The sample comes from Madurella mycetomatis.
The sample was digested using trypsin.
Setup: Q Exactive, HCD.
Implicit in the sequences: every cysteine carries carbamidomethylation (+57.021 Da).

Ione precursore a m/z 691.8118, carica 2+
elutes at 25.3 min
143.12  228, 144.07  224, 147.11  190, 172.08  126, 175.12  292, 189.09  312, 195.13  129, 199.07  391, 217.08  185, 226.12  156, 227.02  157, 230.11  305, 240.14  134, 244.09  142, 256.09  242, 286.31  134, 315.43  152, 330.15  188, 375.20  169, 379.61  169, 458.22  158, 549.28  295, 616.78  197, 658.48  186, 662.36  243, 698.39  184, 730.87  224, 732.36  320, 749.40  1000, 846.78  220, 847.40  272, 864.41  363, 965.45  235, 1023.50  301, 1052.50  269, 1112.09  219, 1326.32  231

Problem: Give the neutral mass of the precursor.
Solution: 1381.609 Da; that is (m/z − 1.00728) times 2.

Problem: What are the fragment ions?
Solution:
- y2 +PN, 230.11
- y4 +YR, 549.28
- y5 +I, 662.36
- y6 +S, 749.40
- y6++, 375.20
- y7 +D, 864.41
- y9 +ST, 1052.50
- b2 +DT, 217.08
- y6-NH3, 732.36
- y7-NH3, 847.40
- b2-H2O, 199.07
- b3-H2O, 256.09
- b12-H2O++, 616.78
- a2, 189.09

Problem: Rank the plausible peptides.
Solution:
* DTGGSTDSIYRPN - 99%

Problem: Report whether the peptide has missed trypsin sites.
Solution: None present.